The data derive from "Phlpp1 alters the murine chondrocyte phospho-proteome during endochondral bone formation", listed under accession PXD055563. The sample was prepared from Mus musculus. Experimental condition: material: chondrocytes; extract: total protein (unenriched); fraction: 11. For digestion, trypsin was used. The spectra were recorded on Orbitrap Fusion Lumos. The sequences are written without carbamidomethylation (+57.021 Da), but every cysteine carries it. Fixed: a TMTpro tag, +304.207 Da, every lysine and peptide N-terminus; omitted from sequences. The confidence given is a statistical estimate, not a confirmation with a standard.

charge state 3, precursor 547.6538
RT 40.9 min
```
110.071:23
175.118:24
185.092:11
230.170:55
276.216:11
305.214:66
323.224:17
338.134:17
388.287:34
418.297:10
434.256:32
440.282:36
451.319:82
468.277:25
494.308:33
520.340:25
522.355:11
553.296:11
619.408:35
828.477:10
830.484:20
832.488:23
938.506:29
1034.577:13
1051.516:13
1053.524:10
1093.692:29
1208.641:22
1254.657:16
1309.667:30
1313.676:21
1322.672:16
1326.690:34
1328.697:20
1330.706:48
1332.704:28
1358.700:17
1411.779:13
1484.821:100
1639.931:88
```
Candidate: LREETEQK [90%]
Modifications: only the fixed ones
Chemical formula: C58[13C]14H123N15[15N]4O23
Mass error: +0.3 ppm
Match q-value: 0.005
Protein match: Kinesin-like protein KIF7 (Kif7, B7ZNG0)
Location: 847-854
Organism: Mus musculus
Residues the ladder does not order: R2-E3, T5-Q7
Peak annotations: 451.319 y1 | 305.214 cleaved tag | 938.506 y5 | 832.488 b4 | 418.297 b1